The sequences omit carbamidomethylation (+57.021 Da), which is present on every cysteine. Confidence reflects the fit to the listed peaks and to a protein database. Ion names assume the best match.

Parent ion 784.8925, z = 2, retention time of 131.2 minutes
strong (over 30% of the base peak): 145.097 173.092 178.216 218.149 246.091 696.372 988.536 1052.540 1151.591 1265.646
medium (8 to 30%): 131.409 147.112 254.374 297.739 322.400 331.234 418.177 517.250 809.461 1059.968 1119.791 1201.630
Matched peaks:
147.112 → y1
218.149 → y2
331.234 → y3
696.372 → y6
809.461 → y7
1052.540 → y9
1151.591 → y10
1265.646 → y11
173.092 → b2
418.177 → b4
517.250 → b5
988.536 → y9-CH4SO
145.097 → a2
246.091 → internal-MN
Candidate sequences:
1. TAMNVNEIFM(+15.99)AIAK (secure)
Chemical formula: C68H113N17O21S2; Mass error: -2.2 ppm; Intensity explained: 70%; Backbone bonds with an ion: 9 of 13; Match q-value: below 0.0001; From protein: Ras-related protein Rab-5C (RAB5C, P51148); Location: 167-180; Order not shown by the fragments: T1-A2, N6-E7, F9-A11

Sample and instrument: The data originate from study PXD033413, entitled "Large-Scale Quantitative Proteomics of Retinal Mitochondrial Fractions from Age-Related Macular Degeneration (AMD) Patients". The sample under study is from Homo sapiens. Experimental condition: material: retinal pigment epithelium, organelle-enriched fraction; clinical group: early AMD (Minnesota Grading System stage 2). Cleavage enzyme: trypsin. The instrument in this experiment was Orbitrap Fusion Lumos.